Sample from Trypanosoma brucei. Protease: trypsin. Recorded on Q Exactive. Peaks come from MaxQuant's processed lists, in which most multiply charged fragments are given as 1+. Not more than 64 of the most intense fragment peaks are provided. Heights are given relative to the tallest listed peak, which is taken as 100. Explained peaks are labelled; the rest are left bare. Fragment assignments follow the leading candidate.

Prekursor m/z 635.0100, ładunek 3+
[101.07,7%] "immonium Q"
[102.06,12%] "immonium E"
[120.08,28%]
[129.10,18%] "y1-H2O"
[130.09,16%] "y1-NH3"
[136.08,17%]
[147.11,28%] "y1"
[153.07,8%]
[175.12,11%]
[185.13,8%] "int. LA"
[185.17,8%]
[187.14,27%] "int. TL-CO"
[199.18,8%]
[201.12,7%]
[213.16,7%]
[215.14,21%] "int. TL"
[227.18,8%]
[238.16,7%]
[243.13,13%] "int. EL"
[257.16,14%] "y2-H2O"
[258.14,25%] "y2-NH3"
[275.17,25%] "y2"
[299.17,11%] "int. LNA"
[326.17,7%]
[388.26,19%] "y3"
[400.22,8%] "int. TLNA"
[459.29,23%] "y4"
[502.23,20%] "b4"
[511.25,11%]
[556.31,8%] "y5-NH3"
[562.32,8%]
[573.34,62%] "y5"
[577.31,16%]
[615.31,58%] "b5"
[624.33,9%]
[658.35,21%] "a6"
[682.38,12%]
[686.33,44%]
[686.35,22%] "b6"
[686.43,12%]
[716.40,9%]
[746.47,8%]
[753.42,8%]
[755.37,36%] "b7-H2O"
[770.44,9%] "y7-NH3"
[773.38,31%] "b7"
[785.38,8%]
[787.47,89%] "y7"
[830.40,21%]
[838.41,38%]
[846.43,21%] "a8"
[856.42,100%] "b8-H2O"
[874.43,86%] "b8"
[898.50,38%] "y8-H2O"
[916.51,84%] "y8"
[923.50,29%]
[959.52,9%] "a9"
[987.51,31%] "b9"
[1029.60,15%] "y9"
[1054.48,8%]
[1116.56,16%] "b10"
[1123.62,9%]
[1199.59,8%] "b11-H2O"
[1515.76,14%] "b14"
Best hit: TRDELASTLETLNALQK [0.99]
Modified residues: none | Elemental formula: C80H139N23O30 | Calculated mass: 1902.0058 Da | Precursor mass error: +1.2 ppm | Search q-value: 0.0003 | From protein: Uncharacterized protein (Tb11.02.0350, Q386N5) | Position in protein: 92-108 | Species: Trypanosoma brucei | Precursor neutral mass: 1902.008 Da | Stretches of unproven order: T1-E4, T11-L12